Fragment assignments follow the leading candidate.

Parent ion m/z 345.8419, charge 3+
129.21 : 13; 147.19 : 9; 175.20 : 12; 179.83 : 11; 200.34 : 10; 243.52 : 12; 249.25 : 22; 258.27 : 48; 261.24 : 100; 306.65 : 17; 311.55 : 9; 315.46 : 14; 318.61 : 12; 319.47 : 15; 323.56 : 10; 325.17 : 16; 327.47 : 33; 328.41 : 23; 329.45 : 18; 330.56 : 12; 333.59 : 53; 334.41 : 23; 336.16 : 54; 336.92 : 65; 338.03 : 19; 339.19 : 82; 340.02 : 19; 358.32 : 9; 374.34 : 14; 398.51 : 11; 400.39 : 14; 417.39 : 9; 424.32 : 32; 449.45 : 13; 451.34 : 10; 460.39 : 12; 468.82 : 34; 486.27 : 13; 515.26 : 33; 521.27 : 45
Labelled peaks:
147.19 → y_1 +K
261.24 → y_2 +N
424.32 → y_3 +Y
521.27 → y_4 +P
468.82 → y_8^2+
400.39 → b_4
515.26 → b_5 +D
258.27 → b_5^2+
306.65 → b_6^2+ +P
129.21 → y_1-18
Potential peptides:
  VKGDDPYNK | almost certain, 99%
PTMs: none; Calculated mass: 1034.5033 Da; Mass error: +0.6 ppm; Cleavages seen: 6 of 8; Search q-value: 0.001; Observed mass: 1034.504 Da; Residues the ladder does not order: K2-D4

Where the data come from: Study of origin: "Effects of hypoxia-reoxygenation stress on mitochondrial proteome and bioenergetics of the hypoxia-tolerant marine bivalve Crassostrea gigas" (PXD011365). Species of origin: Magallana gigas. Sample conditions: material: gill mitochondria; extract: phosphoprotein-enriched mitochondrial proteins. For digestion, trypsin was used. MS2 resolution: low (0.5 m/z tolerance).